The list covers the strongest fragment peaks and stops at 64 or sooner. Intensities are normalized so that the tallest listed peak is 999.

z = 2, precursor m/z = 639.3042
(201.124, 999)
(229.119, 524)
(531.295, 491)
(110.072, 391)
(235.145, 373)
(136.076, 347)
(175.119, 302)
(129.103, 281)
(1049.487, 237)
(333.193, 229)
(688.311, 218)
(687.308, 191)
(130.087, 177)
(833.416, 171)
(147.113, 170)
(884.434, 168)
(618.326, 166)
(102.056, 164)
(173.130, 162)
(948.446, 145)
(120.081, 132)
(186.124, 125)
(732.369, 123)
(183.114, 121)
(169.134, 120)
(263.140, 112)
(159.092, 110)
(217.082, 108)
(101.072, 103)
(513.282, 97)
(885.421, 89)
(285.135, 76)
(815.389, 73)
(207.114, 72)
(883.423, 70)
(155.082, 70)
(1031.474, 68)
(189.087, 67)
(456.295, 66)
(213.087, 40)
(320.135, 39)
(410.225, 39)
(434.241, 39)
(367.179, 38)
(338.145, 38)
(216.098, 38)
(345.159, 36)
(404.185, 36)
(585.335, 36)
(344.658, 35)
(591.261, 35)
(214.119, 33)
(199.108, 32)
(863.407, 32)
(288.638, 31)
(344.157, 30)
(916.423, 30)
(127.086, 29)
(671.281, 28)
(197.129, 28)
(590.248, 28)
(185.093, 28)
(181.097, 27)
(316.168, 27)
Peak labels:
147.113 y1 +K
333.193 y2 +W
434.241 y3 +T
531.295 y4 +P
618.326 y5 +S
732.369 y6 +N
833.416 y7 +T
948.446 y8 +D
1049.487 y9 +T
229.119 b2 +VE
129.103 y1-H2O
130.087 y1-NH3
316.168 y2-NH3
513.282 y4-H2O
1031.474 y9-H2O
201.124 a2
181.097 int PT-H2O
185.093 int SP
189.087 int TD-CO
199.108 int PT
216.098 int TN
217.082 int TD
102.056 imm(E)
159.092 imm(W)
Peptide call: VETDTNSPTWK
Chance of being right: 99%
PTMs: none
Elemental formula: C55H84N14O21
Precursor mass error: +0.2 ppm
Backbone bonds with an ion: 9 of 10
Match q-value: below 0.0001
Organism: Neurospora crassa
Observed mass: 1276.594 Da

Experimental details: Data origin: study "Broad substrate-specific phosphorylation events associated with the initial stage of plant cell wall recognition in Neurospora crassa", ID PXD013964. Source species: Neurospora crassa. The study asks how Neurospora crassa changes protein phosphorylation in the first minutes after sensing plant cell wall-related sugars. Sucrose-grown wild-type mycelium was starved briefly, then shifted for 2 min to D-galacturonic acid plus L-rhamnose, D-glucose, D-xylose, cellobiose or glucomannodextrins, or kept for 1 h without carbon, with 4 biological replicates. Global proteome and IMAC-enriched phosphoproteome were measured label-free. Conditions of this sample: strain: FGSC 2489; genotype: wild type; medium: Vogel's salts, pre-grown on 2% sucrose; treatment: cellobiose; dose: 0.5%; time: 2 minute. Enzyme used for proteolysis: trypsin. Instrument of acquisition: Q Exactive.